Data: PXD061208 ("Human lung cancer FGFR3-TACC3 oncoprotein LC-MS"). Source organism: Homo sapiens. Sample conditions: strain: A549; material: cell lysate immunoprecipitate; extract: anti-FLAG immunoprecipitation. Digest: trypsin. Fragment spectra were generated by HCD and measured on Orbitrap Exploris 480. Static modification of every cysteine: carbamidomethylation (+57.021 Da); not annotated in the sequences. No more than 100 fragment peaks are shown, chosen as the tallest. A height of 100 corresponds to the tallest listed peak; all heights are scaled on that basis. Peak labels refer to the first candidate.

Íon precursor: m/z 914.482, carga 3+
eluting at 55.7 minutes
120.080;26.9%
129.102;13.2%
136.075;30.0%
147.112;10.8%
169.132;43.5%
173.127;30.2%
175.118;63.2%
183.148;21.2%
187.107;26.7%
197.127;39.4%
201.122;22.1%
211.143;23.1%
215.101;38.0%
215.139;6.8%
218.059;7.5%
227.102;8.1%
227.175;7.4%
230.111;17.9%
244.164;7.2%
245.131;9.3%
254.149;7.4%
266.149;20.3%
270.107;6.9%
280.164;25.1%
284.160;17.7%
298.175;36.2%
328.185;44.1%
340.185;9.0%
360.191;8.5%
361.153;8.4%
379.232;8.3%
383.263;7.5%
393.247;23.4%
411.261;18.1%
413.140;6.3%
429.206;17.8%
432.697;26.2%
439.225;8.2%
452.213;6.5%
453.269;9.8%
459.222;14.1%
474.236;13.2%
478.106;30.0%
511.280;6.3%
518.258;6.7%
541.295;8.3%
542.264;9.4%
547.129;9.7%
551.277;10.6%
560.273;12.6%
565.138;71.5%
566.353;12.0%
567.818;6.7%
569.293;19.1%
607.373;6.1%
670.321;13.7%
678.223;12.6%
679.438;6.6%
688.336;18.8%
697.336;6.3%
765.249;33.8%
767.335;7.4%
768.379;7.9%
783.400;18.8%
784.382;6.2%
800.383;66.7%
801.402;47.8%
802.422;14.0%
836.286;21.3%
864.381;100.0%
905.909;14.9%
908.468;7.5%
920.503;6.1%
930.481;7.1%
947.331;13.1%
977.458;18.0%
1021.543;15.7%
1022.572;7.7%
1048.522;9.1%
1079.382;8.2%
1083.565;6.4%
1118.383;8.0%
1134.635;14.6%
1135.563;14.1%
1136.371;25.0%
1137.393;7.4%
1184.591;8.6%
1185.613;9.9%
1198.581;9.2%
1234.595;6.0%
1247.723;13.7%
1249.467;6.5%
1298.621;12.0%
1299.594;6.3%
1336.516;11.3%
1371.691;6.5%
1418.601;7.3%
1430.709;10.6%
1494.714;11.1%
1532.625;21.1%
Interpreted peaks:
ion	m/z
y_1	175.118
y_6	767.335
y_7	864.381
y_7^2	432.697
y_8	977.458
y_9	1048.522
y_10	1135.563
y_11	1298.621
y_13	1494.714
b_2	201.122
b_6	569.293
b_9	908.468
b_10	1021.543
b_11	1134.635
b_12	1247.723
y_7-CH4SO	800.383
y_11-CH4SO	1234.595
y_21-NH3^2	1185.613
b_5-H2O	452.213
b_6-H2O	551.277
a_2	173.127
a_6	541.295
int. GPD	270.107
int. LPS-H2O	280.164
int. LPS	298.175
int. PEL	340.185
int. PVY	360.191
int. PELI	453.269
int. PVYSA	518.258
int. PELII	566.353
int. PELIIL	679.438
immonium Y	136.075
Likeliest peptide: SLGPDVPELIILPVYSALPSEM[+15.9949]QTR
Conf.: 99%
Share of listed intensity explained: 38%; Backbone bonds with an ion: 13 of 24; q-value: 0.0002; From protein: ATP-dependent RNA helicase DHX8 (DHX8, Q14562); Species: Homo sapiens; Residues whose order the peaks leave open: S1-L2, G3-V6, P7-L9, P13-V14, S20-T24